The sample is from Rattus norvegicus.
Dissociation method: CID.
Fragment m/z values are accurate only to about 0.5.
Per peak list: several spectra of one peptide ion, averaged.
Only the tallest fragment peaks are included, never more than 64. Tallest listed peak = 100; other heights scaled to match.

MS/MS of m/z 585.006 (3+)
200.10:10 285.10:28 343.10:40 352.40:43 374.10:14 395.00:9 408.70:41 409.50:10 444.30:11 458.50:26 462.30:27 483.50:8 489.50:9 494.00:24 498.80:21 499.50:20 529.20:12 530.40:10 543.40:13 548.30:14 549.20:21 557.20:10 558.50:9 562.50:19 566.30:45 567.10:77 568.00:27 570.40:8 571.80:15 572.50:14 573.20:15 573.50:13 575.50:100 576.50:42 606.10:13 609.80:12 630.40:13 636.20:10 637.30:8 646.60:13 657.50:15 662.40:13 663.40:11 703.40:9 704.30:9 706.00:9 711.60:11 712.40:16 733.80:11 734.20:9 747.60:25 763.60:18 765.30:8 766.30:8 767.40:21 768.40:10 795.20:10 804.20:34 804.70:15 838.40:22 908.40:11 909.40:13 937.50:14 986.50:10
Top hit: RAPHIQLVAHSPWLK
Est. probability: 99%
Runners-up: n/a
Modifications: none
Monoisotopic mass: 1751.9947 Da
Share of listed intensity explained: 46%
Protein match: Complement C4 (C4, P08649)
Peak assignments:
mz,ion
543.40,y4
630.40,y5
767.40,y6
838.40,y7
937.50,y8
646.60,y11 2+
763.60,y13 2+
462.30,b4
575.50,b5
703.40,b6
352.40,b6 2+
408.70,b7 2+
458.50,b8 2+
986.50,b9
494.00,b9 2+
562.50,b10 2+
606.10,b11 2+
747.60,b13 2+
804.20,b14 2+
444.30,b4-H2O
200.10,a2
576.50,b5 isotope
768.40,y6 isotope